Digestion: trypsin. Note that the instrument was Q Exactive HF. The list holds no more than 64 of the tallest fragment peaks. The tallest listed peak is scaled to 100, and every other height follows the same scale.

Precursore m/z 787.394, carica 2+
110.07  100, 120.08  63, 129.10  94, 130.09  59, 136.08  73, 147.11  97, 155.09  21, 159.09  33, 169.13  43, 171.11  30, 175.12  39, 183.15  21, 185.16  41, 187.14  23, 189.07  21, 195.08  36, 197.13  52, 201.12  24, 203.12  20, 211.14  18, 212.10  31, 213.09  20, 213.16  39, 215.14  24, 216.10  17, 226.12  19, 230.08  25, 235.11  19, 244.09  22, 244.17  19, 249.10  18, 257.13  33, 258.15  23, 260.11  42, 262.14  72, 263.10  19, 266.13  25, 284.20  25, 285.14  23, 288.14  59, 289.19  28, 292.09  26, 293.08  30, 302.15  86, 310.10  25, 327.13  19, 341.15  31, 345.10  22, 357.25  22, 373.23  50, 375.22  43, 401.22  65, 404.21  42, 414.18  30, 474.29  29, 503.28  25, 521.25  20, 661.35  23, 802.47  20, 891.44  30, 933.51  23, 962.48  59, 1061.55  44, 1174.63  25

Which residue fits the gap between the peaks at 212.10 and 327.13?
The gap equals 115.03 and corresponds to aspartate (D), which has a residue mass of 115.03.

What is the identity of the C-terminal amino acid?
Lysine (K)

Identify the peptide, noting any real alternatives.
1. NPDQWMNTIVIDK, 0.90

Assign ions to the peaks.
y1-H2O+ at 129.10; y1-NH3+ at 130.09; y1+ at 147.11; immonium W at 159.09; b2-NH3+ at 195.08; b2+ at 212.10; y2+ at 262.14; b3-NH3+ at 310.10; b3+ at 327.13; int. PDQ at 341.15; y3+ at 375.22; y4+ at 474.29; y7+ at 802.47; y8+ at 933.51

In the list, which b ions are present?
b2 and b3.

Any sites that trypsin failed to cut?
Count: 0.